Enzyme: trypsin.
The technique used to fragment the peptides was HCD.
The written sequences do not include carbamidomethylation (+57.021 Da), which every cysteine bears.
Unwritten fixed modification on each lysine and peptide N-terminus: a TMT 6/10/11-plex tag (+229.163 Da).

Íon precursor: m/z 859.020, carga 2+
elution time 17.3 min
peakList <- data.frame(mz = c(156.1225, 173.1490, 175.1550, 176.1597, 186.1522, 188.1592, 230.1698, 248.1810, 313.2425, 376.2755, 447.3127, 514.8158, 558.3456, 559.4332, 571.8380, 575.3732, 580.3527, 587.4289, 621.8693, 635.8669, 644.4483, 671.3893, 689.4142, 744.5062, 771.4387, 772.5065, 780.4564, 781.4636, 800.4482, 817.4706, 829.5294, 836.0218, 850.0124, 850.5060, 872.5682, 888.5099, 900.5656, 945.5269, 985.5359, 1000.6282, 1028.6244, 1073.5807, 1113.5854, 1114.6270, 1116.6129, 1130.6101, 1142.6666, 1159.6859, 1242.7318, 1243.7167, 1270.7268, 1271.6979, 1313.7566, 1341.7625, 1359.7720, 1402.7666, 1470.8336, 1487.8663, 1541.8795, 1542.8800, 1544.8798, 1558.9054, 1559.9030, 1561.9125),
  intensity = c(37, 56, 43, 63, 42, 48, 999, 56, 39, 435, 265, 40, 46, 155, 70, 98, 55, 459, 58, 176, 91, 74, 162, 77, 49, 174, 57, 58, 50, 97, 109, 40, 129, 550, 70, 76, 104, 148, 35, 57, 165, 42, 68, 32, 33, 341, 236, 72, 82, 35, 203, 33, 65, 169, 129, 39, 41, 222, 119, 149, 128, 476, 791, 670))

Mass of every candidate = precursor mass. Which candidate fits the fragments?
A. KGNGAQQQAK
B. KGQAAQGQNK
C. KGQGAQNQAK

C fits best.

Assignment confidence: secure, 99%
Ions assigned:
cleaved tag 230.1698
y1 376.2755
y2 447.3127
b6++ 514.8158
y3-NH3 558.3456
a1 559.4332
b7++ 571.8380
y3 575.3732
b1 587.4289
b8++ 635.8669
b2 644.4483
b9++ 671.3893
y4 689.4142
a3 744.5062
b3 772.5065
y5-NH3 800.4482
y5 817.4706
b4 829.5294
precursor-H2O++ 850.0124
precursor-NH3++ 850.5060
a5 872.5682
y6 888.5099
b5 900.5656
y7 945.5269
a6 1000.6282
b6 1028.6244
y8 1073.5807
y9-NH3 1113.5854
y9 1130.6101
b7 1142.6666
a8 1242.7318
b8 1270.7268
b9 1341.7625